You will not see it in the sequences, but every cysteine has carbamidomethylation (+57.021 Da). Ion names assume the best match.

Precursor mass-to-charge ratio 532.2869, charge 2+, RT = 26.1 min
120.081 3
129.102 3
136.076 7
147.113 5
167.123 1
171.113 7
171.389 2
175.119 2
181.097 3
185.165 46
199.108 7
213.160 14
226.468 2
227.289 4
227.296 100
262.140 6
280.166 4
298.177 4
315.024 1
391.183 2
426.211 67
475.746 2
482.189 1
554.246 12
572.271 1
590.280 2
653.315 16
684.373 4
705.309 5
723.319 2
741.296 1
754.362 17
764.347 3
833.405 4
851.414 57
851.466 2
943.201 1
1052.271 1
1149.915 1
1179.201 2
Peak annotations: 129.10 y1-H2O, 136.08 Imm-Y, 147.11 y1, 171.11 int(PT-CO), 181.10 int(PT-H2O), 185.17 a2, 199.11 int(PT), 213.16 b2, 262.14 y2, 280.17 int(VPT-H2O), 298.18 int(VPT), 391.18 y3, 426.21 y7++, 475.75 y8++, 554.25 y4, 590.28 int(PTVYE), 653.32 y5, 705.31 int(PTVYED), 754.36 y6, 833.41 y7-H2O, 851.41 y7
Peptide call: IVPTVYEDK, 99%
Modified residues: none; Molecular formula: C49H78N10O16; Theoretical neutral mass: 1062.5597 Da; Precursor error: -0.5 ppm; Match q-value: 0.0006; Precursor neutral mass: 1062.559 Da; Residues whose order the peaks leave open: none

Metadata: This sample is of Homo sapiens origin. Digested with trypsin. The instrument was Orbitrap Exploris 480, and the fragmentation method was HCD.